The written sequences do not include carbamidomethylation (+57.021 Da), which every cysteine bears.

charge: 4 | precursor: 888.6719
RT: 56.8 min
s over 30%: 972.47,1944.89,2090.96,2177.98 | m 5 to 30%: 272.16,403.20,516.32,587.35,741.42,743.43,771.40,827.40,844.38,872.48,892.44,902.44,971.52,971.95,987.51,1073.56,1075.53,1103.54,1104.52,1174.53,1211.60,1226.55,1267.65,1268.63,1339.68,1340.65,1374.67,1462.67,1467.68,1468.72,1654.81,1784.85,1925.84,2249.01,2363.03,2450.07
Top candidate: SIAMKPITEMSNASFCESVEAGHSDQGVAGQIAK isolated at M+1, probability 65%; SIAMKPITEMSNASFCESVEAGHSDQ(deam)GVAGQIAK, probability 25%
A deamidated peptide is hard to tell from a heavier isotope of the unmodified one.
Ion assignments for the leading candidate: b3 at 272.16, b9 at 971.52, b13 at 1374.67, y6 at 587.35, y11 at 1073.56, y8 at 743.43, y17 2+ at 827.40, y19 2+ at 971.95, y19-NH3 at 1925.84, b4 at 403.20, y5 at 516.32, y13 at 1267.65, b7 at 741.42

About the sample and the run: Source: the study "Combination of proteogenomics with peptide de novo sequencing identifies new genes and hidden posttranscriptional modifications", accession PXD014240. Source species: Sordaria macrospora. Recorded for this sample: strain: R19027 (wild type); genotype: wild type; genome: PRJNA391581; material: mycelium; time: 7 days; medium: BMM liquid medium; method: trypsin digestion, pH 8. The protease used was trypsin.